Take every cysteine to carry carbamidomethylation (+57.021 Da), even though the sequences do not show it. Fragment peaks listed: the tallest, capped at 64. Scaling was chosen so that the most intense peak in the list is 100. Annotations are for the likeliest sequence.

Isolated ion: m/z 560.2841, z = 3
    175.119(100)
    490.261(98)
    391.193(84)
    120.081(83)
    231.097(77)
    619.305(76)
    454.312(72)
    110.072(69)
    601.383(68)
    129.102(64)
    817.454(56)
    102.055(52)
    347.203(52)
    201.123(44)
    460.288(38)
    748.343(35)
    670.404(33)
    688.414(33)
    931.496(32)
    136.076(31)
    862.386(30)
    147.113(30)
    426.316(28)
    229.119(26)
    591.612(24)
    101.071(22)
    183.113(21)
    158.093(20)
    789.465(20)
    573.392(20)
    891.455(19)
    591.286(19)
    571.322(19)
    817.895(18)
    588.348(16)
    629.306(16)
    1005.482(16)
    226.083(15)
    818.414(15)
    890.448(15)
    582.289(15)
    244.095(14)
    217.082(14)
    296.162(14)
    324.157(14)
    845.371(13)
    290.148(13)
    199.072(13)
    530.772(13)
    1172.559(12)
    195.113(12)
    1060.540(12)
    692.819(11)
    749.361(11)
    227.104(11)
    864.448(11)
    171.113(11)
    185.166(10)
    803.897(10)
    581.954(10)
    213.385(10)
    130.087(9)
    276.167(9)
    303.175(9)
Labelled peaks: 175.119 [y1], 290.148 [y2], 391.193 [y3], 490.261 [y4], 619.305 [y5], 748.343 [y6], 862.386 [y7], 454.312 [b4], 601.383 [b5], 688.414 [b6], 817.454 [b7], 931.496 [b8], 1060.540 [b9], 530.772 [b9++], 158.093 [y1-NH3], 845.371 [y7-NH3], 670.404 [b6-H2O], 1172.559 [b10-NH3], 426.316 [a4], 789.465 [a7], 171.113 [internal-IG], 183.113 [internal-VT-H2O], 199.072 [internal-SE-H2O], 201.123 [internal-VT], 217.082 [internal-SE], 229.119 [internal-EV], 102.055 [imm. E], 120.081 [imm. F]
First choice: R(me)IGIFSENEEVTDR (prob. 85%)
Modified residues: methylation on R1 | Formula: C71H115N21O26 | Intensity explained: 59% | Species: Mus musculus | Neutral mass: 1677.830 Da | Order not shown by the fragments: R1-I4

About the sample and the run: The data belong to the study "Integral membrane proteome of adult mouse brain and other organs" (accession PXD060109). Sample source (organism): Mus musculus. Sample conditions: genotype: wild type; material: skeletal muscle; extract: integral membrane fraction (carbonate-extracted); time: adult. The protein sample was treated with trypsin for digestion.